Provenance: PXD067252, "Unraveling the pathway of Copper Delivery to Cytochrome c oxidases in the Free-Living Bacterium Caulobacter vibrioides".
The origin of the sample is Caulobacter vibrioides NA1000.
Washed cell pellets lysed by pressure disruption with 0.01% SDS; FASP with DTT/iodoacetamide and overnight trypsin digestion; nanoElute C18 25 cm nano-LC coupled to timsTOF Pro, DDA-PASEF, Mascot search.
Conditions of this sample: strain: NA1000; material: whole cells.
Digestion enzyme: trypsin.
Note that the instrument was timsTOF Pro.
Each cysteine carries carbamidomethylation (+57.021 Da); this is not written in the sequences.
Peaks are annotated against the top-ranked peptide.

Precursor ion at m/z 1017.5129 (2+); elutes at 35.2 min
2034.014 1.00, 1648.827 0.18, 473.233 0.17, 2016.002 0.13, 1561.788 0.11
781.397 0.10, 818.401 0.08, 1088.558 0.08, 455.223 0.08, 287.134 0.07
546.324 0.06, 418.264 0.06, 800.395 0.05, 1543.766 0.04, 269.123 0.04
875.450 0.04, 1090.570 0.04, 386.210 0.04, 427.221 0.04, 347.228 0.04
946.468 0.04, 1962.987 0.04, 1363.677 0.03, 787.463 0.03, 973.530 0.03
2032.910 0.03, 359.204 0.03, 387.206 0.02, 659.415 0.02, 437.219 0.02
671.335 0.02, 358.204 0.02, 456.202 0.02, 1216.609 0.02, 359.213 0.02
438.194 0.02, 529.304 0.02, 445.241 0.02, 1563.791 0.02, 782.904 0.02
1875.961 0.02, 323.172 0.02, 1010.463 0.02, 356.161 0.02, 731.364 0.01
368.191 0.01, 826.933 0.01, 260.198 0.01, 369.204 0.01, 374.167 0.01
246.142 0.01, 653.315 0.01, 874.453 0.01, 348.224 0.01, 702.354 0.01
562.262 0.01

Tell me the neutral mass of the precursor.
It is 2033.011 Da, since (m/z − 1.00728) × 2 gives that value.

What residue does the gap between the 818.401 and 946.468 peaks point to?
The gap equals 128.067 and corresponds to glutamine (Q), which has a residue mass of 128.059.

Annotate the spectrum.
y(2)+ +LK 260.198, y(3)+ +S 347.228, y(4)+ +A 418.264, y(5)+ +Q 546.324, y(6)+ +I 659.415, y(7)+ +Q 787.463, y(9)+ +GE 973.530, y(10)+ +N[Deamidated] 1088.558, y(11)+ +Q 1216.609, y(12)+ +F 1363.677, y(14)+ +PT 1561.788, y(14)++ 781.397, y(15)+ +S 1648.827, y(16)++ +V 874.453, y(17)+ +Q 1875.961, y(18)+ +S 1962.987, b(3)+ +ASQ 287.134, b(4)+ +V 386.210, b(5)+ +S 473.233, b(7)+ +PT 671.335, b(8)+ +F 818.401, b(9)+ +Q 946.468, y(5)-NH3+ 529.304, y(14)-H2O+ 1543.766, b(3)-H2O+ 269.123, b(4)-H2O+ 368.191, b(5)-H2O+ 455.223, b(5)-NH3+ 456.202, b(7)-H2O+ 653.315, b(8)-H2O+ 800.395, a(5)+ 445.241, precursor+ 2034.014

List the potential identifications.
- ASQVSPTFQN[Deamidated]GEQIQASLK	0.99

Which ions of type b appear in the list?
b3, b4, b5, b7, b8 and b9.

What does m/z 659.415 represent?
At m/z 659.415 the ion is y(6)+, which denotes the last 6 residues (IQASLK), charge 1+.

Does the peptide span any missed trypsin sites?
No, none.

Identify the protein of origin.
Uncharacterized protein (CCNA_00519, A0A0H3C615), residues 66 to 84.